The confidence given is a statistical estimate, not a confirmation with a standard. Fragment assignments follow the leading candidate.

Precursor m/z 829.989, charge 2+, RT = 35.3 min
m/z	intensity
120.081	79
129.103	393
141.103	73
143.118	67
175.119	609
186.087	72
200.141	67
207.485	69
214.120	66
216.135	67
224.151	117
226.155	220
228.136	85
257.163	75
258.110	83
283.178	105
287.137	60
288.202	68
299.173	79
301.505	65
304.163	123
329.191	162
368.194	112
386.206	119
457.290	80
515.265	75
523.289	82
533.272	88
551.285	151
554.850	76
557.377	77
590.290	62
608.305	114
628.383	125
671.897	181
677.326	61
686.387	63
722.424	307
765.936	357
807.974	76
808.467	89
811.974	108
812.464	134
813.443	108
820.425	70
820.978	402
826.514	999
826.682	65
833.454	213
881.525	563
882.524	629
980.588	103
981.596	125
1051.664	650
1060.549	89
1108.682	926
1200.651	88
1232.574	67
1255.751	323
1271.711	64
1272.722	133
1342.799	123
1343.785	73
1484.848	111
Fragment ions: y1 +R at 175.119, y2 +L at 288.202, y5 +GLV at 557.377, y8 +PAT at 826.514, y10 +PK at 1051.664, y11 +G at 1108.682, y11^2 at 554.850, y12 +F at 1255.751, y12^2 at 628.383, y13 +S at 1342.799, y13^2 at 671.897, y14^2 +T at 722.424, y15^2 +S at 765.936, b2 +KS at 216.135, b5 +TSF at 551.285, b6 +G at 608.305, b8 +PK at 833.454, b14^2 at 686.387, b15 +L at 1484.848, b3-H2O at 299.173, b4-H2O at 386.206, b5-H2O at 533.272, b6-H2O at 590.290, a5 at 523.289, parent-H2O^2 at 820.978, int PK at 226.155, int GPK at 283.178, immonium F at 120.081
Leading candidate: KSTSFGPKPATGLVLR (secure)
Modifications: none
Formula: C75H127N21O21
Calculated monoisotopic mass: 1657.9515 Da
Source protein: DUF1015 domain-containing protein (OGH68_07740, A0ABY6I6K4)
Residues: 406-421
Species: Streptomyces peucetius
Probably mixed in: VGGATYQVPVEVKPGR [z=2] - b3 at 214.120, y3 at 329.191, y4 at 457.290, b7 at 677.326, y8 at 881.525, y9 at 980.588, y11 at 1271.711

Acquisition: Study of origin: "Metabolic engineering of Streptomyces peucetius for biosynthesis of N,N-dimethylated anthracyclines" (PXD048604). The analysed material came from Streptomyces peucetius subsp. caesius. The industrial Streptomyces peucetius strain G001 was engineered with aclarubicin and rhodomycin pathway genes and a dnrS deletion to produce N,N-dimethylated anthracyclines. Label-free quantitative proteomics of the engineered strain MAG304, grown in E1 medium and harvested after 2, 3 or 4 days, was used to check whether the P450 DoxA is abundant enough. Proteins were digested with trypsin. Measured on Q Exactive HF (HCD).